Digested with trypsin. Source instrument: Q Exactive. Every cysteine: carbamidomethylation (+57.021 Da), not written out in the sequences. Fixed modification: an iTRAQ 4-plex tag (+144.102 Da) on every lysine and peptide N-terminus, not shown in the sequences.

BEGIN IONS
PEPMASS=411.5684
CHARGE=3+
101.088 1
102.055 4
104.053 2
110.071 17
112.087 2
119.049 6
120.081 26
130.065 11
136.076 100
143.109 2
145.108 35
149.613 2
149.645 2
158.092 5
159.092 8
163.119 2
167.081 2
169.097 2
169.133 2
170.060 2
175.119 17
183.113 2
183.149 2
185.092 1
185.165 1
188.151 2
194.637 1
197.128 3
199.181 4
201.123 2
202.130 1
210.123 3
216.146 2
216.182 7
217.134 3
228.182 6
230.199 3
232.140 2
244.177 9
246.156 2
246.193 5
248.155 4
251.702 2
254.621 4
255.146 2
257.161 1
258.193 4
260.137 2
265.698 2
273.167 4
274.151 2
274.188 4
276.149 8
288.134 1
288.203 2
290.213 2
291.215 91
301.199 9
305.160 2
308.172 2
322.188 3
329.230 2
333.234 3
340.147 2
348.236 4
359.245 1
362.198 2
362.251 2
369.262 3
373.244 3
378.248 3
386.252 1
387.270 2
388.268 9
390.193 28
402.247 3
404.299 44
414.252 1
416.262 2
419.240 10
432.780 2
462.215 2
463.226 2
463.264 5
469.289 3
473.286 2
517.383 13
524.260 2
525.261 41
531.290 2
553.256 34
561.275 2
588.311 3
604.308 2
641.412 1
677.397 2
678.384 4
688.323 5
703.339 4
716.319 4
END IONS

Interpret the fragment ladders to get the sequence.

Precursor m/z 411.5684, charge 3+, neutral mass 1231.683 Da.

Reading the y ions from the C-terminus, with water plus a proton (19.018) as the start:
y1 291.215: +272.197 = K(+144.10)
y2 404.299: +113.084 = L/I
y3 517.383: +113.084 = L/I
Last y -> MH+ (whole peptide): 715.31 = an unread stretch

The b series is read from the N-terminus and starts from a proton (1.007):
b1 276.149: +275.142 = M with the terminal +144.10
b2 390.193: +114.044 = N
b3 553.256: +163.063 = Y
b4 716.319: +163.063 = Y
Whole peptide (MH+, less water) minus the last b ion: 498.36 = an unread stretch

The peptide matched here is MNYYLIK; its mass is calculated as 1231.688 Da. The masses do not tell L from I, so that choice is not read from the ladders.

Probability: 0.98
Ions assigned: imm Y at 136.08 | y1 at 291.22 | y2 at 404.30 | a3 at 525.26 | whole tag at 145.11 | b3 at 553.26 | b2 at 390.19 | y3 at 517.38 | b1 at 276.15 | a4 at 688.32 | b4 at 716.32 | y1-NH3 at 274.19 | a1 at 248.16 | a2 at 362.20 | y2-NH3 at 387.27 | imm M at 104.05